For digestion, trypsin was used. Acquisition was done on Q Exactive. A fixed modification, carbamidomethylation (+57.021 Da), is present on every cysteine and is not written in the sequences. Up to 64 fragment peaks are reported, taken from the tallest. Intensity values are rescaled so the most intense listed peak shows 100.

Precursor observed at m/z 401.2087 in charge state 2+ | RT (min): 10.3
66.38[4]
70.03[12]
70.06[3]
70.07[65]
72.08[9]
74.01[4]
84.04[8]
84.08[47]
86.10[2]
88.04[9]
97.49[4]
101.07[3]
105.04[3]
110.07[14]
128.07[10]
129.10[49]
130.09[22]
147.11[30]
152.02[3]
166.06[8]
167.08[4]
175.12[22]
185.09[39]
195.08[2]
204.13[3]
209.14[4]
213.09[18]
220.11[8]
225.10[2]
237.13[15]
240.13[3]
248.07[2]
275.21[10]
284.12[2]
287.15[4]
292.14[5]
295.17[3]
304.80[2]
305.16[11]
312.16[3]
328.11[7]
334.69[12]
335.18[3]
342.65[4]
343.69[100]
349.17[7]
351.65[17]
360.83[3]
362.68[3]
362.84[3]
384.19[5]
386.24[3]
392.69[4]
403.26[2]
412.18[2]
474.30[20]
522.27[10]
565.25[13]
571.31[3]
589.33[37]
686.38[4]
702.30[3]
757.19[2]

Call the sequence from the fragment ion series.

Precursor at m/z 401.2087 and 2+, hence neutral mass 800.403 Da.

Start at 19.018 (water plus a proton) and follow the y series from the C-terminus:
y1 147.11: +128.09 = K
y2 275.21: +128.10 = K
y3 403.26: +128.05 = Q
y4 474.30: +71.04 = A
y5 589.33: +115.03 = D
y6 686.38: +97.05 = P
Mass difference, last y ion to MH+: 115.03 = D

b ions read from the N-terminal end; the starting point is a proton (1.007):
b2 213.09: +212.08 = a gap that fits D + P (order open)
b3 328.11: +115.02 = D

Result: DPDAQKK, 800.403 Da (calculated).

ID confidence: confident
Matched peaks:
y6(2+) 343.69
imm(P) 70.07
y1-18 129.10
imm(K-17) 84.08
a2 185.09
y5 589.33
y1 147.11
y1-17 130.09
y4 474.30
b2 213.09
y6-18(2+) 334.69
y2 275.21
a1 88.04
imm(Q-17) 84.04
b3 328.11
y6 686.38
prec-17(2+) 392.69
y6-17(2+) 335.18
y5-18 571.31
imm(Q) 101.07
y3-17 386.24
y5(2+) 295.17
internal-PDAQ 412.18
y3 403.26
b2-18 195.08